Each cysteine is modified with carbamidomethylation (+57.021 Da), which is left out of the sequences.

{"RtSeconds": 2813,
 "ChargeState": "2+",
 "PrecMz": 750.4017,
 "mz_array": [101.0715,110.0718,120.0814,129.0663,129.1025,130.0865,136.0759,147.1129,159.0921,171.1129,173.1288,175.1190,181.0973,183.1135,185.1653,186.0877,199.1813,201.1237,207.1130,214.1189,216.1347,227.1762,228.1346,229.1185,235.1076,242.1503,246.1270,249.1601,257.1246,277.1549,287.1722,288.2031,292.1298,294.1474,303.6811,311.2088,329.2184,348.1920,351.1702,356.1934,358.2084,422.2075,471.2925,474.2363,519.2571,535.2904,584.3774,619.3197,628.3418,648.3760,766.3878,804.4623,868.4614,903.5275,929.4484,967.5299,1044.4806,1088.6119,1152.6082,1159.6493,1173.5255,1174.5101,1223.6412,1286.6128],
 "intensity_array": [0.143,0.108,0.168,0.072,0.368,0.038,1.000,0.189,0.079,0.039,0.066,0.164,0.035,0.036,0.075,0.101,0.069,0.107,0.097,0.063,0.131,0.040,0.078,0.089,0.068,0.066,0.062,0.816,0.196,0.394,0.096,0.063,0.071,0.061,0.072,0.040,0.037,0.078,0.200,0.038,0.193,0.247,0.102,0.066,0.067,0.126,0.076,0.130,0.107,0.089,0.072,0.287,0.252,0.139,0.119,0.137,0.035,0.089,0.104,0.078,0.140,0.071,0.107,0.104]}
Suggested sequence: LYAGQVGYLIAGM(+15.99)K
Match probability: 99%
Modifications: oxidation on M13
Chemical formula: C69H110N16O19S
Calculated mass: 1498.7854 Da
Backbone bonds with an ion: 10 of 13
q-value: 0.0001
Protein match: Translation factor GUF1, mitochondrial (GUF1, Q8N442)
Observed mass: 1498.789 Da
Order not fixed by the main ion series: L1-Y2, G4-Q5, G7-Y8
Labelled peaks: 101.07 imm(Q) | 129.07 int. AG | 129.10 y1-H2O | 130.09 y1-NH3 | 136.08 imm(Y) | 147.11 y1 | 186.09 int. GQ | 199.18 int. LI-CO | 207.11 int. YA-CO | 227.18 int. LI | 228.13 int. QV | 235.11 int. YA | 242.15 int. IAG | 249.16 a2 | 257.12 int. AGQ | 277.15 b2 | 287.17 y3-CH4SO | 292.13 int. YAG | 294.15 y2 | 348.19 b3 | 351.17 y3 | 356.19 int. AGQV | 358.21 y4-CH4SO | 422.21 y4 | 471.29 y5-CH4SO | 535.29 y5 | 584.38 y6-CH4SO | 648.38 y6 | 804.46 y8-CH4SO | 868.46 y8 | 903.53 y9-CH4SO | 967.53 y9 | 1088.61 y11-CH4SO | 1152.61 y11 | 1159.65 y12-CH4SO | 1223.64 y12

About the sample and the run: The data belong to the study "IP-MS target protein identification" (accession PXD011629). Sample conditions: material: SDS-PAGE gel band of immunoprecipitate; treatment: immunoprecipitation with monoclonal antibody; extract: antibody pull-down, in-gel digest. enzyme=trypsin. MS/MS fragmentation: HCD.